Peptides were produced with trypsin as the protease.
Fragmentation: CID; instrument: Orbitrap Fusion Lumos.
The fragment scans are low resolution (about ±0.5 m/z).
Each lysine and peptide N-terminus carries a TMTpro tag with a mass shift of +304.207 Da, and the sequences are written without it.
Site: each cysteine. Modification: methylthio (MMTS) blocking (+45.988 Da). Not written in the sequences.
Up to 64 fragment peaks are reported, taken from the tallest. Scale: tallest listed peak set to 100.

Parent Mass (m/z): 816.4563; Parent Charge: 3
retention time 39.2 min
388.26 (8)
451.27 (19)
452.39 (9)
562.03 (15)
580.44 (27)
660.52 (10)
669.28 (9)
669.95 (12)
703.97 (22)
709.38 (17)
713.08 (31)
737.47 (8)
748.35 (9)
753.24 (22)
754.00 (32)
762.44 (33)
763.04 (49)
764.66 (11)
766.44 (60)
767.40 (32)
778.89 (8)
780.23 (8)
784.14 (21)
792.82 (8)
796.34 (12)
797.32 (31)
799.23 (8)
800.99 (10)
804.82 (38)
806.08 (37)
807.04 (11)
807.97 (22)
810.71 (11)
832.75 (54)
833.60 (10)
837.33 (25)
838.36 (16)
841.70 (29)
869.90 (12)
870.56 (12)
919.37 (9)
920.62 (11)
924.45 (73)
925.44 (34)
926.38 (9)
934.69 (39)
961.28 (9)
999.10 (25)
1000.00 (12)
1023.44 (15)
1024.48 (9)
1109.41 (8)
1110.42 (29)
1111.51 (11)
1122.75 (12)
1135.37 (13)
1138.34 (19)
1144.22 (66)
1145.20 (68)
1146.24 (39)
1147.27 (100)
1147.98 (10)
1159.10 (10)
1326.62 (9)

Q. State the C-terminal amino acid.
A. K, lysine.

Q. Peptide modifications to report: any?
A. The answer is no.

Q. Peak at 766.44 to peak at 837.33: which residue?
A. That is a gap of 70.89, so it matches alanine (A) (residue mass 71.04).

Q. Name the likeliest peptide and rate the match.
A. KGAAGENTSVSAGEEK 99%

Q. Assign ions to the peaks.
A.
924.45: y6
766.44: y4
934.69: b14^2+
806.08: b11^2+
925.44: y6 iso1
762.44: b10^2+
767.40: y4 iso1
713.08: b9^2+
841.70: b12^2+
1110.42: y8
580.44: y2
999.10: b15^2+
837.33: y5
703.97: b9-H2O^2+
451.27: y1
709.38: y3
838.36: y5 iso1
1023.44: y7
562.03: b6^2+
1122.75: b6
869.90: b13^2+
1111.51: y8 iso1
810.71: parent-H2O^3+
660.52: b8-H2O^2+
748.35: y4-H2O
1024.48: y7 iso1
669.28: b8^2+
737.47: b1

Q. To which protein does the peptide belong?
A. Testis-specific Y-encoded-like protein 5 (TSPYL5, Q86VY4), residues 170 to 185.

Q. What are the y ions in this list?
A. y1, y2, y3, y4, y5, y6, y7 and y8.